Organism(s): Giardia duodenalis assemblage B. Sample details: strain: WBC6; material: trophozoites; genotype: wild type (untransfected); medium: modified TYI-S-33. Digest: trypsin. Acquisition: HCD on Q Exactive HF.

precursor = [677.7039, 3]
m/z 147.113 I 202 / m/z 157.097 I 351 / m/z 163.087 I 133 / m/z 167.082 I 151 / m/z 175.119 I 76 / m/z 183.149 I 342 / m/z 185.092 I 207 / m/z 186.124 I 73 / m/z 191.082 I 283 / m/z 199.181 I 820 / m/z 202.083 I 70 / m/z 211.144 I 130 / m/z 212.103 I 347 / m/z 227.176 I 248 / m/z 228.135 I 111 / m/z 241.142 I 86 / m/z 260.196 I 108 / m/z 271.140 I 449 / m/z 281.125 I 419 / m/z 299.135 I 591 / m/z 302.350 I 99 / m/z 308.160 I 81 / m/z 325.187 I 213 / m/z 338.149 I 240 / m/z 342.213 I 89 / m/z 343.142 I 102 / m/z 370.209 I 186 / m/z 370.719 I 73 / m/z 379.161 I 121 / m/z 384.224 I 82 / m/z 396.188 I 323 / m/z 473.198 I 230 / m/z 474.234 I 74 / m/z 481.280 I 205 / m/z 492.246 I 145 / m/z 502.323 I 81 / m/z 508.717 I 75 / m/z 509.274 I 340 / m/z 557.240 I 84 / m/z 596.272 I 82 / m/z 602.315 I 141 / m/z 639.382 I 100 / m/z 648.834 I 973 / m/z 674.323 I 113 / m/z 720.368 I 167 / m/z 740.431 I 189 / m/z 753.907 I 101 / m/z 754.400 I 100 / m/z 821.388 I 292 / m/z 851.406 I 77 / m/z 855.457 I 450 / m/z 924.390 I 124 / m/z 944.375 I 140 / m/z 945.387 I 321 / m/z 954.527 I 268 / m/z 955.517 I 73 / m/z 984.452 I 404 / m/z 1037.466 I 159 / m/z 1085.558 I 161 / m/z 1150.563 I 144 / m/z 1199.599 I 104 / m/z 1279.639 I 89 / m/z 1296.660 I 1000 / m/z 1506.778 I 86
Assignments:
147.113 y1
260.196 y2
502.323 y4
639.382 y5
740.431 y6
370.719 y6++
855.457 y7
954.527 y8
1085.558 y9
1199.599 y10
1296.660 y11
648.834 y11++
1506.778 y13
753.907 y13++
602.315 y16+++
227.176 b2
1279.639 y11-NH3
821.388 b15-NH3++
199.181 a2
281.125 internal-PSN-H2O
299.135 internal-PSN
325.187 internal-NPI
343.142 internal-PNM
396.188 internal-PSNP
509.274 internal-PSNPI
557.240 internal-PNMVD
Ranking:
* LLPSNPIPNMVDTHEILK, confident
Monoisotopic mass: 2030.0870 Da
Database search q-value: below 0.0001
Taxon: Giardia duodenalis
Observed mass: 2030.090 Da
Residues whose order the peaks leave open: P3-N5, P6-I7, E15-I16